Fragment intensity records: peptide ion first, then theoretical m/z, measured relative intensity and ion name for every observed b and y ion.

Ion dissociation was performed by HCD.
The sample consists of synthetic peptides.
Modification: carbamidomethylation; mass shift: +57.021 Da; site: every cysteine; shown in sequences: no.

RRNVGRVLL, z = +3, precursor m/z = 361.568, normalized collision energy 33
[
(132.102 9564) = y1
(157.108 5253) = b2++
(214.130 4414) = b3++
(245.186 2593) = y2
(263.664 866) = b4++
(292.175 1865) = b5++
(370.225 2033) = b6++
(419.760 824) = b7++
(427.252 582) = b3
(463.798 1415) = y8++
(476.302 373) = b8++
(500.355 690) = y4
(526.321 293) = b4
(557.377 9999) = y5
(583.342 1190) = b5
(656.445 3606) = y6
(770.488 2326) = y7
]

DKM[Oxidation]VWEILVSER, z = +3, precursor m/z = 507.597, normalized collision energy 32
[
(175.119 2025) = y1
(244.129 345) = b2
(245.635 438) = y4++
(302.177 392) = y5++
(304.162 280) = y2
(338.660 630) = b5++
(391.194 5087) = y3
(403.181 664) = b6++
(490.262 9999) = y4
(603.346 7294) = y5
(676.312 1102) = b5
(716.430 2340) = y6
(805.355 3222) = b6
(845.473 724) = y7
(918.439 1750) = b7
(1031.523 338) = b8
]

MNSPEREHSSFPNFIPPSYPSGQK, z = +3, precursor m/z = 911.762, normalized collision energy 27
[
(147.113 226) = y1
(432.217 372) = y8++
(480.743 2364) = y9++
(516.278 729) = y5
(578.246 264) = b10++
(651.780 625) = b11++
(679.341 231) = y6
(700.307 213) = b12++
(757.328 1745) = b13++
(766.373 318) = y7
(830.862 4001) = b14++
(863.426 957) = y8
(876.933 200) = y16++
(887.404 2458) = b15++
(960.479 9999) = y9
(981.421 396) = b8
(1068.453 272) = b9
(1073.563 627) = y10
(1201.082 204) = y21++
(1220.631 194) = y11
(1302.553 1660) = b11
(1431.727 330) = y13
(1773.801 444) = b15
]

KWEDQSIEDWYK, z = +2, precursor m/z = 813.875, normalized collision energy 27
[
(147.113 3476) = y1
(310.176 6259) = y2
(315.182 2292) = b2
(444.217 2002) = b7++
(444.224 2002) = b3
(496.255 5820) = y3
(559.251 4414) = b4
(611.282 2788) = y4
(659.291 928) = b10++
(687.310 560) = b5
(740.325 2160) = y5
(749.828 2180) = y11++
(774.342 767) = b6
(887.426 1820) = b7
(940.441 3271) = y7
(1016.468 1703) = b8
(1068.500 4184) = y8
(1131.495 7480) = b9
(1183.527 5024) = y9
(1312.569 9999) = y10
(1317.575 3903) = b10
(1480.638 1899) = b11
(1498.649 8900) = y11
]

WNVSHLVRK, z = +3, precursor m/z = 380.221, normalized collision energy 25
[
(147.113 232) = y1
(201.645 35) = y3++
(258.187 386) = y4++
(301.130 330) = b2
(303.214 409) = y2
(312.648 74) = b5++
(326.716 1433) = y5++
(370.232 3676) = y6++
(400.198 41) = b3
(402.282 1731) = y3
(419.767 3291) = y7++
(476.788 9999) = y8++
(496.775 1249) = b8++
(515.366 2306) = y4
(624.289 36) = b5
(652.425 1037) = y5
(739.457 2383) = y6
(838.526 48) = y7
]

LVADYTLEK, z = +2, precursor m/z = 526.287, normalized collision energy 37
[
(147.113 2810) = y1
(213.160 9999) = b2
(276.155 5829) = y2
(284.197 413) = b3
(327.179 42) = y5++
(389.239 6728) = y3
(399.224 263) = b4
(469.745 19) = y8++
(490.287 4233) = y4
(653.350 4397) = y5
(663.335 151) = b6
(768.377 2140) = y6
(839.415 9867) = y7
(938.483 1595) = y8
]

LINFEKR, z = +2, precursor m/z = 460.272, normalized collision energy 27
[
(175.119 602) = y1
(227.175 1832) = b2
(290.166 106) = y4++
(303.214 1202) = y2
(341.218 514) = b3
(347.188 2389) = y5++
(403.730 2372) = y6++
(432.257 667) = y3
(488.287 74) = b4
(579.325 1606) = y4
(617.329 91) = b5
(693.368 9999) = y5
(806.452 825) = y6
]

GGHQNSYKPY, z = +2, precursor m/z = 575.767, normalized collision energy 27
[
(182.081 35) = y1
(252.109 1047) = b3
(279.134 9999) = y2
(380.168 1158) = b4
(407.229 560) = y3
(436.704 94) = b8++
(485.230 1142) = b9++
(494.211 664) = b5
(518.746 1780) = y8++
(547.257 144) = y9++
(570.292 110) = y4
(581.243 849) = b6
(657.324 194) = y5
(744.306 1983) = b7
(771.367 614) = y6
(872.401 2993) = b8
(899.426 572) = y7
(1036.485 26) = y8
]